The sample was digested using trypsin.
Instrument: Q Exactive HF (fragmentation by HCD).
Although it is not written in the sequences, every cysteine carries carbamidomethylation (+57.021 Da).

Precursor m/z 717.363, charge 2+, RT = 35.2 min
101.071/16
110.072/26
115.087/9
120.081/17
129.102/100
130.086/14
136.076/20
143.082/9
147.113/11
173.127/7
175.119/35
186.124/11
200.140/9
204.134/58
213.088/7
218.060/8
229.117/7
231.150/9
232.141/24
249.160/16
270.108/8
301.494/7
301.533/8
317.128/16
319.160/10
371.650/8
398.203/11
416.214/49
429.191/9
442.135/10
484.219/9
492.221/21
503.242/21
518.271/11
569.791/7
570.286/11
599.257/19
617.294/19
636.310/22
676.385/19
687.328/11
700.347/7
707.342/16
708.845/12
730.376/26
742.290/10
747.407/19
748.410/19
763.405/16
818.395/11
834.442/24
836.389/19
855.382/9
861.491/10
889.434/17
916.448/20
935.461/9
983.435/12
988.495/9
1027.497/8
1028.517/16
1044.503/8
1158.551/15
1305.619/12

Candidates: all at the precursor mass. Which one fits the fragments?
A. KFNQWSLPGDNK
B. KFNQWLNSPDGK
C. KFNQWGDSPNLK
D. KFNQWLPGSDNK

Option: B; peptide: KFNQWLNSPDGK. Matched b and y ions: 7 for A, 12 for B, 7 for C and 8 for D.

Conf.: 99%
Peaks accounted for:
y1 +K 147.11
y2 +G 204.13
y3 +D 319.16
y4 +P 416.21
y5 +S 503.24
y6 +N 617.29
y7 +L 730.38
y8 +W 916.45
y9 +Q 1044.50
y10 +N 1158.55
y11 +F 1305.62
b4 518.27
y1-18 129.10
y1-17 130.09
y2-18 186.12
y4-18 398.20
y9-17 1027.50
b5-17 687.33
p-17^2+ 708.85
int(PDG) 270.11
Q immonium 101.07
F immonium 120.08